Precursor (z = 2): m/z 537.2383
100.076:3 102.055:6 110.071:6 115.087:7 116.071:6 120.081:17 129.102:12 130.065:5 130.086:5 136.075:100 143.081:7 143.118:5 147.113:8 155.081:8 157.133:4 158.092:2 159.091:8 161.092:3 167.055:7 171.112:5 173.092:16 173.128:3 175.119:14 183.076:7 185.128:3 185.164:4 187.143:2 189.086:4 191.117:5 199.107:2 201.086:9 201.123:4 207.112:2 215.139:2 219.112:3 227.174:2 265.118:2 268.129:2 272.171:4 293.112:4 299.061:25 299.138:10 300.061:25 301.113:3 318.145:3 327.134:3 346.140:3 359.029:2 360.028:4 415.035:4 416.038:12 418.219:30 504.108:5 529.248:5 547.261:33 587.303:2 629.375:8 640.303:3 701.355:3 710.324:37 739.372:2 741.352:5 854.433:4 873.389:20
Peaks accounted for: Y immonium 136.08 | y5 710.32 | y4 547.26 | y3 418.22 | y6 873.39 | a2 173.09 | y1 175.12 | YY-28 internal 299.14 | b2 201.09 | W immonium 159.09 | b2-18 183.08 | a1 102.06 | y4-18 529.25 | YE internal 293.11 | YY internal 327.13 | b3-18 346.14 | YE-28 internal 265.12 | y1-17 158.09
ID: EAYYEGWR
Assignment confidence: 99%
Formula: C50H64N12O15; Calculated monoisotopic mass: 1072.4614 Da; Precursor mass error: +0.6 ppm; Share of listed intensity explained: 54%; Bond coverage: 5 of 7; Protein match: Pantothenate kinase 2 (Mp_3g24740, A0AAF6B4G1); Measured neutral mass: 1072.462 Da

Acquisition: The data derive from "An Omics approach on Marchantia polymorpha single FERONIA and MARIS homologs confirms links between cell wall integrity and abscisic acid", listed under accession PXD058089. Species sampled: Marchantia polymorpha. Conditions of this sample: run type: fraction series; material: thallus with rhizoids; pooled conditions: Tak-1, Tak-2, Mpfer-1, Mpmri-1; extract: strong cation exchange fractionation; fraction: SCX fraction 8. Protease for the digest: trypsin. Measured on Q Exactive Plus (HCD).